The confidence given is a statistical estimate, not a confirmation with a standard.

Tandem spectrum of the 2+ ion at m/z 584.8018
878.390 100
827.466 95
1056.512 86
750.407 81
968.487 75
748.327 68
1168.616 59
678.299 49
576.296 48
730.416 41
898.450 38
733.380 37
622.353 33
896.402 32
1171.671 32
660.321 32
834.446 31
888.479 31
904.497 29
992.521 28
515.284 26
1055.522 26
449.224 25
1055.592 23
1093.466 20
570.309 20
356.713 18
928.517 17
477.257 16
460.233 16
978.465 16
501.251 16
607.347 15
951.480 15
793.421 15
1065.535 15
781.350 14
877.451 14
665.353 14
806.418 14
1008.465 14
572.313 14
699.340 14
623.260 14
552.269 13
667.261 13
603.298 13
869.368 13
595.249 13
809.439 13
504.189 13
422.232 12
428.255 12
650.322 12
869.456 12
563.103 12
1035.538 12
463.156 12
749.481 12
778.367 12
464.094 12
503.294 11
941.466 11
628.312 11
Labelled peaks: y3 422.232, y5 622.353, y6 750.407, y7++ 449.224, y8 968.487, y9 1055.522, y6-NH3 733.380, parent-NH3++ 576.296
Top candidate: ISAM(ox)QSIFQK (prob. 0.99)
Chemical formula: C51H85N13O16S
Theoretical neutral mass: 1167.5958 Da
Mass error: -5.8 ppm
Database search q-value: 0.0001
From protein: Protein mab-21-like 4 (MAB21L4, Q08AI8)
Protein's organism: Homo sapiens
Precursor neutral mass: 1167.589 Da
Residues the ladder does not order: S6-I7, F8-K10

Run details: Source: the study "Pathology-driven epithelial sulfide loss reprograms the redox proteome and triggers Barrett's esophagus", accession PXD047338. Species sampled: Homo sapiens. Recorded for this sample: material: esophageal biopsy. Digestion enzyme: trypsin. Spectrometer: timsTOF Pro 2.